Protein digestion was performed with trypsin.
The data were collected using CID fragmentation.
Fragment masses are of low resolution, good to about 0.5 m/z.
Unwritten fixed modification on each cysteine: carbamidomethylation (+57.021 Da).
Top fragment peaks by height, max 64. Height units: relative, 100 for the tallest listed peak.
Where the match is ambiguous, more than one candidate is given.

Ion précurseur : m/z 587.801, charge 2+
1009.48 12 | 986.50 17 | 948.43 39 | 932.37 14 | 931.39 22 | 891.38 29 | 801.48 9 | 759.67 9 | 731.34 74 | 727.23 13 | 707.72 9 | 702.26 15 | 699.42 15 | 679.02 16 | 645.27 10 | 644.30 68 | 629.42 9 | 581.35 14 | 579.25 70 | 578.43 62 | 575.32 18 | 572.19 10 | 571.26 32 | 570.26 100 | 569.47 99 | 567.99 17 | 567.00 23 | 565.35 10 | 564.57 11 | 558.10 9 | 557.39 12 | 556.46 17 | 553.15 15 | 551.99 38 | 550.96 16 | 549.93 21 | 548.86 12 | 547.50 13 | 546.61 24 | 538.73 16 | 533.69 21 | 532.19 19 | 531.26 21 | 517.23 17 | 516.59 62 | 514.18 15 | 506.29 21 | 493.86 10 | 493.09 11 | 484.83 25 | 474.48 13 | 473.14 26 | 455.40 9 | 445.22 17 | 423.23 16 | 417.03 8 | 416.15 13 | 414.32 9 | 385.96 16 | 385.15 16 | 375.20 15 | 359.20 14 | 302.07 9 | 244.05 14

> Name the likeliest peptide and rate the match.
TSTDAIIGGDPK 99%

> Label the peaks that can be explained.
{"y2": 244.05, "y3": 359.20, "y4": 416.15, "y5": 473.14, "p-18^2": 579.25, "y7": 699.42, "b7": 702.26, "b10": 931.39, "b10 M+1": 932.37, "y10": 986.50}

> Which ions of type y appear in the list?
y2, y3, y4, y5, y7 and y10.

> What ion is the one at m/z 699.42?
The ion observed at m/z 699.42 is y7. It represents the last 7 residues (IIGGDPK), charge 1+.

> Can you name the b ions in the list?
b7 and b10.

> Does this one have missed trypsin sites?
Zero missed sites.